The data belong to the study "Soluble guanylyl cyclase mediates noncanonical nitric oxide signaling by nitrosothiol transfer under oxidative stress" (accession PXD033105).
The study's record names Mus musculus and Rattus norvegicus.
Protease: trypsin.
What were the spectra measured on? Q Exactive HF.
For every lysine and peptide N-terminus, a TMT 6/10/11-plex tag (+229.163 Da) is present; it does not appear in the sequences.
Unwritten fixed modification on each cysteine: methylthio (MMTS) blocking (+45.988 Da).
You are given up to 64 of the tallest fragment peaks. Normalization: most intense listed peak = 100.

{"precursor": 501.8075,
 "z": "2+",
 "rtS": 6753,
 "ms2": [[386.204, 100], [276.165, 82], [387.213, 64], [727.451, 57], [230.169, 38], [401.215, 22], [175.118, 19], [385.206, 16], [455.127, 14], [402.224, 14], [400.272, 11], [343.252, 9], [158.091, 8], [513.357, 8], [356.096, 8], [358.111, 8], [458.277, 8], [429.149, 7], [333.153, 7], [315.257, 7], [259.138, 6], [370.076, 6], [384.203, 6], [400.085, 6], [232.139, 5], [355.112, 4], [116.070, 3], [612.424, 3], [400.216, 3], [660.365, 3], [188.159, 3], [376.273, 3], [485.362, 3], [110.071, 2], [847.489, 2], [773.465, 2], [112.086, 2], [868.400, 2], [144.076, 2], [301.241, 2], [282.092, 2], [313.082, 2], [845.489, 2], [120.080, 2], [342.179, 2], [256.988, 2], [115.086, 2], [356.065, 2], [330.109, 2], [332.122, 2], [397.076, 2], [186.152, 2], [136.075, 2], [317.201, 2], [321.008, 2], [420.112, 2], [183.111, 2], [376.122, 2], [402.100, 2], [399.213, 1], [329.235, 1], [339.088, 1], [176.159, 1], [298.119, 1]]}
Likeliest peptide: LGLVDTR
Estimated confidence: 95%
Other candidates: -
Modifications: only the fixed ones | Precursor error: -6.8 ppm | Intensity explained: 44% | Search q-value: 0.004 | Order not fixed by the main ion series: none
What each peak is: 112.09 (R-NH3 immonium), 158.09 (y_1-NH3), 175.12 (y_1), 230.17 (whole tag), 259.14 (y_2-NH3), 276.17 (y_2), 315.26 (a_1), 343.25 (b_1), 385.21 (internal-GLVD), 400.27 (b_2), 485.36 (a_3), 513.36 (b_3), 612.42 (b_4), 660.37 (y_6), 727.45 (b_5)